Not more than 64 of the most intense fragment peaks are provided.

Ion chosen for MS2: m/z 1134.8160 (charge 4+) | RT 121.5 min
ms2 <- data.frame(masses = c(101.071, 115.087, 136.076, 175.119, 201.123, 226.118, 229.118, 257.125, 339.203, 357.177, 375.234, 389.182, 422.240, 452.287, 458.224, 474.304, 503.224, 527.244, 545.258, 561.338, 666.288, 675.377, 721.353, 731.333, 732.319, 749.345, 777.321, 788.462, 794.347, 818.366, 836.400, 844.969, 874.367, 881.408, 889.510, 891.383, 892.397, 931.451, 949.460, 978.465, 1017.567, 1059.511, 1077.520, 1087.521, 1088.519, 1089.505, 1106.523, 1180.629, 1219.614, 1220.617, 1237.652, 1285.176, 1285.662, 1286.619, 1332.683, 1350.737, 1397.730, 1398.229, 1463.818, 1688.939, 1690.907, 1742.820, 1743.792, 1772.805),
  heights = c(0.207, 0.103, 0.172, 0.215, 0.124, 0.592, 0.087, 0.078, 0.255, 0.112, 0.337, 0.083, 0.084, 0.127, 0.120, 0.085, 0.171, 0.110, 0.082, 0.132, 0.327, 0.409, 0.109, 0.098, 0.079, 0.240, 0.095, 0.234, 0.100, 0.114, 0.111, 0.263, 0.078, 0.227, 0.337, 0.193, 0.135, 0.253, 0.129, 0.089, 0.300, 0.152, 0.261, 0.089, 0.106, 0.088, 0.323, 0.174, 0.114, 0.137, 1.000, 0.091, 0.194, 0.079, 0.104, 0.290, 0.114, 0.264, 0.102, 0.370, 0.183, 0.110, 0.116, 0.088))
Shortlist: {"DLQTSGFSIQPQYNYPQPVDGQQQQPQLIGYQTINSVTVR": "99%"}
Mods: none
Calculated mass: 4535.2357 Da
Precursor error: -0.2 ppm
Cleavages seen: 22 of 39
Explained peaks: 1237.652 = y11, 226.118 = int(QP), 675.377 = y6, 1688.939 = y15, 375.234 = y3, 889.510 = y8, 666.288 = int(PQYNY), 1017.567 = y9, 1350.737 = y12, 1398.229 = y25(2+) 13C, 844.969 = y15(2+), 1077.520 = b10, 339.203 = int(IQP), 931.451 = b9-H2O, 749.345 = b7, 788.462 = y7, 175.119 = y1, 101.071 = imm(Q), 1180.629 = y10, 136.076 = imm(Y), 503.224 = int(PQYN), 1059.511 = b10-H2O, 1220.617 = y11-NH3, 561.338 = y5, 949.460 = b9, 452.287 = int(PQLI), 201.123 = a2, 458.224 = b4, 1397.730 = y25(2+), 818.366 = b8-H2O, 357.177 = b3, 527.244 = b5-H2O, 721.353 = a7, 1463.818 = y13, 731.333 = b7-H2O, 1285.176 = y23(2+), 229.118 = b2, 474.304 = y4, 422.240 = int(PQPV), 389.182 = int(PQY), 545.258 = b5, 732.319 = b7-NH3, 257.125 = int(QQ)

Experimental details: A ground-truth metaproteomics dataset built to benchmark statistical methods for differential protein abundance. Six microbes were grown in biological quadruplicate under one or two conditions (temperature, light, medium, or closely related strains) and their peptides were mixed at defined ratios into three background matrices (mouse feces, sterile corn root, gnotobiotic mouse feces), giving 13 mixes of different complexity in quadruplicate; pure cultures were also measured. Cleavage enzyme: trypsin. Mass spectrometer Orbitrap Exploris 480, fragmentation HCD.